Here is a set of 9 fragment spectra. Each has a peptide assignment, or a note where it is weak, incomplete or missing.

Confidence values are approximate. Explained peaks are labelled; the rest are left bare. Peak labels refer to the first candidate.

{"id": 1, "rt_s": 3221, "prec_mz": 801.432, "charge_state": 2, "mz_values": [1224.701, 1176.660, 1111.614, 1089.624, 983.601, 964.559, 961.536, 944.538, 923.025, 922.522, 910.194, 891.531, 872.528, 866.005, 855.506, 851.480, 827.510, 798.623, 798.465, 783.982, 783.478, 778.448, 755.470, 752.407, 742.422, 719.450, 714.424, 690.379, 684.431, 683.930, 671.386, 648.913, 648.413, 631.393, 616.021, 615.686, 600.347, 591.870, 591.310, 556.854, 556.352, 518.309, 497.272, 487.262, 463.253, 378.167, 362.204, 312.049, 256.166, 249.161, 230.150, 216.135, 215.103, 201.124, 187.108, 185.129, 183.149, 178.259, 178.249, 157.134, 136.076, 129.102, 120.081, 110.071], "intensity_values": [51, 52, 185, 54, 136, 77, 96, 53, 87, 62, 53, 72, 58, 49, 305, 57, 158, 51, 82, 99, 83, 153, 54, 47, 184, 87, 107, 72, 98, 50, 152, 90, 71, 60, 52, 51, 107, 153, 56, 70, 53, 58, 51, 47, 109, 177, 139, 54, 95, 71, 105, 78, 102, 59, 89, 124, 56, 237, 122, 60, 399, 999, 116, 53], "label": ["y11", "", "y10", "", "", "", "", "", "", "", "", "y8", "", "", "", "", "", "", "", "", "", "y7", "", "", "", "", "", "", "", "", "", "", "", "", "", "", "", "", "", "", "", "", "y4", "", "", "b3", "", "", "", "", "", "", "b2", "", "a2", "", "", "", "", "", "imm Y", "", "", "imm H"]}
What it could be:
  DVYIGYLPLAHVLE (prob. 0.90)

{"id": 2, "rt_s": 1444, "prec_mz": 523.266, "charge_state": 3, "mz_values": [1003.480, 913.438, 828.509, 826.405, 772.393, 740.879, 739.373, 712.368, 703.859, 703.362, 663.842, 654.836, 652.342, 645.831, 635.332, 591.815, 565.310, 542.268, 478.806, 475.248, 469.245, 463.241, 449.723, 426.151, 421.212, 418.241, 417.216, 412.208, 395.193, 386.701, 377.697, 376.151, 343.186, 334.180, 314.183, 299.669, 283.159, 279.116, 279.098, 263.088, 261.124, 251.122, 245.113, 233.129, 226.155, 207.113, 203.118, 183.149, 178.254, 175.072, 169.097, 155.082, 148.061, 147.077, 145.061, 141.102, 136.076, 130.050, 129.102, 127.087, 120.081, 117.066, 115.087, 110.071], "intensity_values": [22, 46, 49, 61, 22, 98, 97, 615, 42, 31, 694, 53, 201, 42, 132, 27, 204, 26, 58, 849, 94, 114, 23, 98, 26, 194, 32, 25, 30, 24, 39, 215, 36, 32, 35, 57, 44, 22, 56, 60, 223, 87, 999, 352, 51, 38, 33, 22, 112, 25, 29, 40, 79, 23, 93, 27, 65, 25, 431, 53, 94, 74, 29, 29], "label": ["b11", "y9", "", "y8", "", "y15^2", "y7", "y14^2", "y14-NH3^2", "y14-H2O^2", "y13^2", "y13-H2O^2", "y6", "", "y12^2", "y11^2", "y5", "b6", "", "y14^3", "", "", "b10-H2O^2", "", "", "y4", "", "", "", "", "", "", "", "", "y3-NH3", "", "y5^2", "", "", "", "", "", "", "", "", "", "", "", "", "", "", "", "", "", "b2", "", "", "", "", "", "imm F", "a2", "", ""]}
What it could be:
  SGPGSRISSSSFSRVG (prob. 0.90)

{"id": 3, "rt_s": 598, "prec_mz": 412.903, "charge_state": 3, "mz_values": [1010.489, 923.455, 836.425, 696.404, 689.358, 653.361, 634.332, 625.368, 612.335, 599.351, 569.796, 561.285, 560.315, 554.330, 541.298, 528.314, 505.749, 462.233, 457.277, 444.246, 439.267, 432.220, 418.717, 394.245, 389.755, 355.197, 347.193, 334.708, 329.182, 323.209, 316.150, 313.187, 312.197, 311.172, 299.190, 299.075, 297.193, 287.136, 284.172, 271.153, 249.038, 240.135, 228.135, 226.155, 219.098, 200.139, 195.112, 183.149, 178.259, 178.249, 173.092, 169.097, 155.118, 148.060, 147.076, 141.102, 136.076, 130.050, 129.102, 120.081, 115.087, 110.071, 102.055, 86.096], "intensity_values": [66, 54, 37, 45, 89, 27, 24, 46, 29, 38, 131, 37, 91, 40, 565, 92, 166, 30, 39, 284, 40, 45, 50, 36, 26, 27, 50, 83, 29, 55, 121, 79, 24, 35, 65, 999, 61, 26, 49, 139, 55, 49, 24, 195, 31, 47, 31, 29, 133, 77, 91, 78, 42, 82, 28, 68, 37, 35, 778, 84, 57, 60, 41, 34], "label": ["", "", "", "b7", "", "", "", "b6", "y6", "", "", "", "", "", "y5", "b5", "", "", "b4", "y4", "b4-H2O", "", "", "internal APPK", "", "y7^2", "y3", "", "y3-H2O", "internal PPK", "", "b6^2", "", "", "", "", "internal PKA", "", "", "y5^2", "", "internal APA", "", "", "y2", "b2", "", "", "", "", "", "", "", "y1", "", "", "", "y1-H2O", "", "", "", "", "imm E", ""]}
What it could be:
  AKKEAPAPPKAE (prob. 0.99)

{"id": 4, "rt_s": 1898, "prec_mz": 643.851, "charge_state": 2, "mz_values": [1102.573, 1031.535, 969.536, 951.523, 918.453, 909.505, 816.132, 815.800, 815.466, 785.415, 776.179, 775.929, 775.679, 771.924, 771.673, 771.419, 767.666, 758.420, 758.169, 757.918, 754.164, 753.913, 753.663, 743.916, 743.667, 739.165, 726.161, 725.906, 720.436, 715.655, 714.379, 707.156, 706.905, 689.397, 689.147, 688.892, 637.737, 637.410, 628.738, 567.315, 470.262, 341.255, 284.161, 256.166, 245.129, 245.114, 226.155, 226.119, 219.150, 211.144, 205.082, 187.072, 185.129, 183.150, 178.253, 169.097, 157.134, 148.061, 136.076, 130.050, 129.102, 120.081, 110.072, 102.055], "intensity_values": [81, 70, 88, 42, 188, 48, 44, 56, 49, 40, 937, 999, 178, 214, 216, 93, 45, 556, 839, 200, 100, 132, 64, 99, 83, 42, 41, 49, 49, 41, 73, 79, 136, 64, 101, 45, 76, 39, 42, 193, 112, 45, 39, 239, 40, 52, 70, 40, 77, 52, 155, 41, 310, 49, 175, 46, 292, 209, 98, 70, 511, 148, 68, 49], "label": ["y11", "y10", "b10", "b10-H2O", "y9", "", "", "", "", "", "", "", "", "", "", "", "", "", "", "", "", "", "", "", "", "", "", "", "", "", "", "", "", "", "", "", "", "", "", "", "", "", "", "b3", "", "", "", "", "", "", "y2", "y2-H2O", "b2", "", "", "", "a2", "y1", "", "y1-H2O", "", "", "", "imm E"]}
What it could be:
  LAALGDKVNSLGE (prob. 0.99)

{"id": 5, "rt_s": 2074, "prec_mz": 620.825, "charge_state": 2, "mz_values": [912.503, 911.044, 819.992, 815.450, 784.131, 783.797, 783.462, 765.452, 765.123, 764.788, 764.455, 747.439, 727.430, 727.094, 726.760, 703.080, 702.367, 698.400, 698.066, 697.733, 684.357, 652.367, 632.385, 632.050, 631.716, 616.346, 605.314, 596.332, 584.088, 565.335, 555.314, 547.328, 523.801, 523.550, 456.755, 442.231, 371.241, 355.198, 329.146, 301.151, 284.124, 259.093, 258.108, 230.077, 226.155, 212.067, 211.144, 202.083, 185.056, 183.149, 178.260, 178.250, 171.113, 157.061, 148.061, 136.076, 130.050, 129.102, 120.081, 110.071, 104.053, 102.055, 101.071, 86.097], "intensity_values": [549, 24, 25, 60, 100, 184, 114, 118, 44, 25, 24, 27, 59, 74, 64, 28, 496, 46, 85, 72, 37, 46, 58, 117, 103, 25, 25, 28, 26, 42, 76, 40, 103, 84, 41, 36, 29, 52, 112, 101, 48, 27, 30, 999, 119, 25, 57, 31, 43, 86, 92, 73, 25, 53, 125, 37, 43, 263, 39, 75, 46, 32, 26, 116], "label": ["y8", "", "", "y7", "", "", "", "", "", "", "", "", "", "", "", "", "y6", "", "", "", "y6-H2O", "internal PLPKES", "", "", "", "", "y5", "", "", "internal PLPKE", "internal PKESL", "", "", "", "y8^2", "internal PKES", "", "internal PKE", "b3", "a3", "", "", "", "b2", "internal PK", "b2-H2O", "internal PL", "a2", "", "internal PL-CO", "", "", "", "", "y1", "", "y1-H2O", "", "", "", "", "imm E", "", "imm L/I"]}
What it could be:
  NN(+0.98)VPLPKESLE (prob. 0.70)
  N(+0.98)NVPLPKESLE (prob. 0.25)
Too few site-determining ions to place the modification firmly.

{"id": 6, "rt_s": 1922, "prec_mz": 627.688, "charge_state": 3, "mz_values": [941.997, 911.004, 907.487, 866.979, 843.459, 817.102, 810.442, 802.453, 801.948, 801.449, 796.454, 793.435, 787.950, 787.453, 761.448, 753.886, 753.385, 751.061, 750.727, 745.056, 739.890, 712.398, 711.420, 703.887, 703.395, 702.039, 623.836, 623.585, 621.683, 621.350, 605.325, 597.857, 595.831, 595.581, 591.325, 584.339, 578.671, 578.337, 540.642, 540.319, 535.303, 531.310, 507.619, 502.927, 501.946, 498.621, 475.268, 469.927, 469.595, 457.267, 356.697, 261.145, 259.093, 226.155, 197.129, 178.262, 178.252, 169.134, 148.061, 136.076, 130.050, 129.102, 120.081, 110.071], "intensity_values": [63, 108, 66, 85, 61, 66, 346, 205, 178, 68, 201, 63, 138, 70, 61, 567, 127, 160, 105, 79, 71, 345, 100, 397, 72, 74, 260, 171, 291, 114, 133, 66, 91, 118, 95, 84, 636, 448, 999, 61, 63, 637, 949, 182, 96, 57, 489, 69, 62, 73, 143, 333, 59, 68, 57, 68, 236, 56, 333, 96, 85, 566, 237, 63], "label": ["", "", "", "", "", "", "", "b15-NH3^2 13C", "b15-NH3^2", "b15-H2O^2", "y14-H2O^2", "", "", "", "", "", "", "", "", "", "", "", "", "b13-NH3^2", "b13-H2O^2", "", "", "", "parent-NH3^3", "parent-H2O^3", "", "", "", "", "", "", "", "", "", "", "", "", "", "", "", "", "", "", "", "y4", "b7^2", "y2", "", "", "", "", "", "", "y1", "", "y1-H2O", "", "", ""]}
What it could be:
  RGGAVRDRLLQSNPVLE picked at isotope +1 (prob. 0.45)
  another sequence or form (prob. 0.55)

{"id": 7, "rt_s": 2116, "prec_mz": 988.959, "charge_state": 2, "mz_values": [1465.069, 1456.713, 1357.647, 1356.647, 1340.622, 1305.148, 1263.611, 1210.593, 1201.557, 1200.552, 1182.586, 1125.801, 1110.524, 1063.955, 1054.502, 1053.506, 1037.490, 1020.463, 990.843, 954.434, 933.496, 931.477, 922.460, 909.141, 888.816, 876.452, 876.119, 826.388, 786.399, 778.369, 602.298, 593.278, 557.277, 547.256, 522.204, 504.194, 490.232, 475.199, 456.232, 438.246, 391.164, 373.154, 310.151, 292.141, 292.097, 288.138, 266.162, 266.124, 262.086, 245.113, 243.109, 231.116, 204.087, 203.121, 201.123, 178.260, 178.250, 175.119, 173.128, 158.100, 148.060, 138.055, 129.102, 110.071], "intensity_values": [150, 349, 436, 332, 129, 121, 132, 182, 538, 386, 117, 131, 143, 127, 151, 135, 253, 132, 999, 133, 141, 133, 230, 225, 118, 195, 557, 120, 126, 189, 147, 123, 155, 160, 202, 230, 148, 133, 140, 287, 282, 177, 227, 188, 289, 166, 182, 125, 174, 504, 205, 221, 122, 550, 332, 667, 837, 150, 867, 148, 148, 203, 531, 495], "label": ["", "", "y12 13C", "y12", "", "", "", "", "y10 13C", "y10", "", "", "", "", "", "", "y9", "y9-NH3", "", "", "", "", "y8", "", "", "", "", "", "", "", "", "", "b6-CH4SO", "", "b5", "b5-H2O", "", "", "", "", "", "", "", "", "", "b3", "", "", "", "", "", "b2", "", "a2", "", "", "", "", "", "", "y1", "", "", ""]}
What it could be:
  MVGSM(+15.99)VGVYN(+0.98)GKTFNQVE (prob. 0.75)
  MVGSM(+15.99)VGVYNGKTFN(+0.98)QVE (prob. 0.10)
  another sequence or form (prob. 0.15)
Too few site-determining ions to place the modification firmly.

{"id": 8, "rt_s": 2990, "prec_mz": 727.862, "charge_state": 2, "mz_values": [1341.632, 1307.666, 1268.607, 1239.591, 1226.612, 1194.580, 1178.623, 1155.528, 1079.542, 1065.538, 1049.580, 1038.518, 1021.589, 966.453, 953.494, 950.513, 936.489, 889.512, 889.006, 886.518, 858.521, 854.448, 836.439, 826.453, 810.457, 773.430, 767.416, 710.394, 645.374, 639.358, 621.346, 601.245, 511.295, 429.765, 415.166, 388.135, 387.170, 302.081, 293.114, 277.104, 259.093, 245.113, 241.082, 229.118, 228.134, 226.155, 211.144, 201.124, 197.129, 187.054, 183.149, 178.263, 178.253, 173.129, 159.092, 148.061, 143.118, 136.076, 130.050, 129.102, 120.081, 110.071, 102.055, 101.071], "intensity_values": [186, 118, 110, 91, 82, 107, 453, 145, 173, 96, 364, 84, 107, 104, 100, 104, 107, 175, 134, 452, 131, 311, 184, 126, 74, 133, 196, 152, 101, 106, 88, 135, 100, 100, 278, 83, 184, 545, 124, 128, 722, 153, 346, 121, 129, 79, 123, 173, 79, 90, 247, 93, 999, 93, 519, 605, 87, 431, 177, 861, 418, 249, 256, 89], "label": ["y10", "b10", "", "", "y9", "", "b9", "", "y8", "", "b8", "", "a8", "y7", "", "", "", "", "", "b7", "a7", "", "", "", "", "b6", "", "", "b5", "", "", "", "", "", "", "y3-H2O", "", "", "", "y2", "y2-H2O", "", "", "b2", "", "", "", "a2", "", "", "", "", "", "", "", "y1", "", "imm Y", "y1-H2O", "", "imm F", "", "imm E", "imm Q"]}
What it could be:
  IN(+0.98)FLRQLYEEE (prob. 0.99)

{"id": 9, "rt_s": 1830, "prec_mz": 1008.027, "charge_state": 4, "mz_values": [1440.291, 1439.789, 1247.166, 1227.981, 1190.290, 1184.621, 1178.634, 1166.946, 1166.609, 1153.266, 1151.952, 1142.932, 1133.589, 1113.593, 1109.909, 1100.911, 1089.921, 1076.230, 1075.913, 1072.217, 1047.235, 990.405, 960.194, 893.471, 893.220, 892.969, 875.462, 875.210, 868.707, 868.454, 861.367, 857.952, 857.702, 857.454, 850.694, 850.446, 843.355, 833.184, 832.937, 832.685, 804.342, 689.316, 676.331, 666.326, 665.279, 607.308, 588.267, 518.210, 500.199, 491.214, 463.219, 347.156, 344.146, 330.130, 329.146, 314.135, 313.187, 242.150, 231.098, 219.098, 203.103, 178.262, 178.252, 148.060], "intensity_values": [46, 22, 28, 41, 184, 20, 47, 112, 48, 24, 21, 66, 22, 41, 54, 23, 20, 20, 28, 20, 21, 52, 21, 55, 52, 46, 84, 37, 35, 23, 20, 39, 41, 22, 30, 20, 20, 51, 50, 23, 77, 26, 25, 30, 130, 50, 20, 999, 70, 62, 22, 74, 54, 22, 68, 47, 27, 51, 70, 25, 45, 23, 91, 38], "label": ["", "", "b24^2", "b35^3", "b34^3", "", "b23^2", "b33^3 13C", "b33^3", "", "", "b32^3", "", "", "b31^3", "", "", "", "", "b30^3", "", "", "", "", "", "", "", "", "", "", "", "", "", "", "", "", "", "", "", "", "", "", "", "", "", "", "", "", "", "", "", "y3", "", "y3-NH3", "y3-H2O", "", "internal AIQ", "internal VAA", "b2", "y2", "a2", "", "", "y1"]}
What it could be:
  TENSTSAPAAKPKRAKASKKSTDHPKYSDMIVAAIQAE picked at isotope +1 (prob. 0.90)

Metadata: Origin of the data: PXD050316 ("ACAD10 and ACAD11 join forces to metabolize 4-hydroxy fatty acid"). Sample origin: Homo sapiens. HA/SBP-tagged ACAD10 affinity-purified from HepG2 lysate with anti-HA or streptavidin beads; S-Trap digestion with trypsin/LysC; nano-LC reversed-phase C18 gradient; Orbitrap Fusion Lumos DDA with HCD, Orbitrap MS1/MS2; Proteome Discoverer Sequest search. Conditions of this sample: material: cell lysate affinity pull-down; extract: anti-HA pull-down. The mass spectrometer used was Orbitrap Fusion Lumos, with HCD as the fragmentation method.